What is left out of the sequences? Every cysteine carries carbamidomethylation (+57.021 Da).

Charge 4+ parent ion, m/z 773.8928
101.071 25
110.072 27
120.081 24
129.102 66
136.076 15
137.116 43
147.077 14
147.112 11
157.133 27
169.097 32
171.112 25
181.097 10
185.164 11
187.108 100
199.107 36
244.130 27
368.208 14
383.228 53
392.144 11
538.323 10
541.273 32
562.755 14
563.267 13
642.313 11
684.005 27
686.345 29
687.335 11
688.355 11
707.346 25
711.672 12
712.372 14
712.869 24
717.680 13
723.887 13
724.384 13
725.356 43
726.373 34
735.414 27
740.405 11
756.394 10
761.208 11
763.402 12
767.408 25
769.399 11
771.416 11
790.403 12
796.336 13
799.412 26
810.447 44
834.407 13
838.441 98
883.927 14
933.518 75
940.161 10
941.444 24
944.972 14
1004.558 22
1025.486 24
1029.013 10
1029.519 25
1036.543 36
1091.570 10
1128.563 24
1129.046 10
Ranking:
1. REPSAPSIPTPAYQSSPAGGHAPTPPTPAPR (90%)
Modifications: none | Formula: C136H210N40O43 | Precursor mass error: -1.8 ppm | Bonds covered: 12 of 30 | Protein: Programmed cell death 6-interacting protein (PDCD6IP, Q8WUM4) | Organism: Homo sapiens | Order not fixed by the main ion series: R1-A5, P6-S7, P9-T10, P11-A12, Y13-Q14, A18-H21, P25-R31
Fragment assignments:
- b8, 838.441
- y9, 933.518
- a8, 810.447
- b7, 725.356
- b10, 1036.543
- b5, 541.273
- y21(3+), 686.345
- y7, 735.414
- H immonium, 110.072
- y17(2+), 799.412
- b7-18, 707.346
- Q immonium, 101.071
- y15(2+) M+1, 712.869
- y10, 1004.558
- Y immonium, 136.076
- b17(2+), 883.927
- y15(2+), 712.372
- y7(2+), 368.208
- y19(2+), 944.972
- y17-18(2+), 790.403
- precursor-18(4+), 769.399
- b23(2+), 1129.046
- y21(2+), 1029.013

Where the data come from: The sample was sourced from Homo sapiens. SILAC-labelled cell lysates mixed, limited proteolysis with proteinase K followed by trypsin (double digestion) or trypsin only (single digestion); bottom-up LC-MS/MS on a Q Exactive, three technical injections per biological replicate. Sample conditions: material: cell lysate; method: SILAC, Q Exactive; silac pair: MCF-10A vs MCF-7. Fragmentation | HCD.